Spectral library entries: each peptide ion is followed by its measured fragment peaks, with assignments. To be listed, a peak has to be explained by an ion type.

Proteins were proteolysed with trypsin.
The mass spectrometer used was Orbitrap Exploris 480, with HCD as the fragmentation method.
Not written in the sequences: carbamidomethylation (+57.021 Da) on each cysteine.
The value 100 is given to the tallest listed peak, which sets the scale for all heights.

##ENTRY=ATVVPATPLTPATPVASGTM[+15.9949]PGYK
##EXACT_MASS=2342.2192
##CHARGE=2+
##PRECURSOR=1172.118
169.096 8 int. PA,
173.092 6 b2,
252.134 8 int. PAT-18,
254.150 100 b3-18,
270.144 39 int. PAT,
272.160 49 b3,
312.191 13 int. TPL,
343.233 23 a4,
369.212 8 int. VPAT,
371.229 43 b4,
464.249 16 y4,
480.281 13 int. PATPL,
539.316 5 b6,
581.328 28 int. PATPLT,
622.359 17 b7-18,
640.366 30 b7,
696.844 5 y14^2,
769.353 5 y7,
843.931 5 y17-17^2,
852.439 25 y17^2,
856.383 7 y8,
902.961 7 y18^2,
903.463 9 y18^2+i,
927.425 7 y9,
951.546 9 b10,
978.003 10 y20-18^2,
978.501 19 y20-17^2,
987.004 48 y20^2,
987.505 63 y20^2+i,
1036.542 8 y21^2,
1059.547 7 y11-64,
1123.543 30 y11,
1224.595 6 y12,
1328.686 17 y14-64,
1392.684 89 y14,
1493.727 15 y15,
1639.869 20 y17-64,
1703.880 67 y17,
1909.002 9 y20-64,
1973.006 31 y20,
1974.007 45 y20+i
Match confidence: 0.99

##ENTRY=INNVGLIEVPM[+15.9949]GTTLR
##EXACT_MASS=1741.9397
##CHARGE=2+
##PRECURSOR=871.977
102.055 11 Imm-E,
175.119 16 y1,
186.124 15 int. NV-28,
214.118 10 int. NV,
228.134 57 b2,
229.093 13 int. NN,
328.161 13 int. NNV,
342.177 80 b3,
413.250 20 a4,
441.245 22 b4,
481.243 15 b5-17,
498.265 17 b5,
594.328 21 b6-17,
611.350 20 b6,
707.408 15 b7-17,
727.404 44 y7-64,
791.408 100 y7,
826.480 17 y8-64,
836.455 14 b8-17,
890.480 49 y8,
955.519 22 y9-64,
1019.518 93 y9,
1068.604 27 y10-64,
1132.605 64 y10,
1238.708 51 y12-64,
1245.696 18 y11,
1302.703 94 y12,
1303.713 96 y12+i
Match confidence: 0.99

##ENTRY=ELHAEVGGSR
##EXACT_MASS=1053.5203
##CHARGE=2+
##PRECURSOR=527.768
102.055 3 a1,
110.071 40 Imm-H,
158.092 3 y1-17,
175.119 5 y1,
181.109 2 int. HA-28,
201.123 22 int. EV-28,
209.104 8 int. HA,
215.139 13 a2,
225.123 1 b2-18,
229.117 4 int. EV,
243.134 2 b2,
251.150 4 int. LH,
338.144 2 int. HAE,
362.182 16 b3-18,
376.194 14 y4,
380.193 25 b3,
397.697 2 y8-18^2,
406.704 100 y8^2,
433.219 4 b4-18,
451.232 5 b4,
463.246 10 y9^2,
475.262 17 y5,
518.762 59 p-18^2,
562.263 6 b5-18,
580.275 4 b5,
586.293 3 y6-18,
604.304 32 y6,
661.333 2 b6-18,
675.341 71 y7,
679.337 2 b6,
812.399 17 y8
Match confidence: 0.99

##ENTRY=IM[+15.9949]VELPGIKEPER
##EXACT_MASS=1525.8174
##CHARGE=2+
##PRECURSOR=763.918
104.053 11 Imm-M,
175.119 25 y1,
261.127 34 b2,
360.196 13 b3,
401.217 11 y3,
463.257 8 y8^2,
489.238 26 b4,
633.857 9 y11^2,
658.359 9 y5,
707.377 10 y12^2,
731.917 42 p-64^2,
828.449 9 y7,
925.511 100 y8,
1038.594 23 y9,
1167.634 19 y10,
1266.706 25 y11
Match confidence: 0.99

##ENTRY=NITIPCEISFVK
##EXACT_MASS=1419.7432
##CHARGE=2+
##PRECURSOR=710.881
120.081 4 Imm-F,
129.102 5 y1-18,
147.113 5 y1,
187.144 5 int. IT-28,
197.128 4 int. IT-18,
200.139 63 a2,
215.138 3 int. IT,
228.134 37 b2,
311.171 55 b3-18,
329.182 16 b3,
387.130 6 int. PCE,
424.254 13 b4-18,
480.282 7 y4,
490.249 18 y8^2,
500.216 8 int. IPCE,
593.369 4 y5,
701.878 4 p-18^2,
722.404 2 y6,
734.315 4 int. PCEISF,
882.436 3 y7,
961.484 2 y8-18,
979.491 100 y8,
1092.574 12 y9,
1193.623 32 y10
Match confidence: 0.99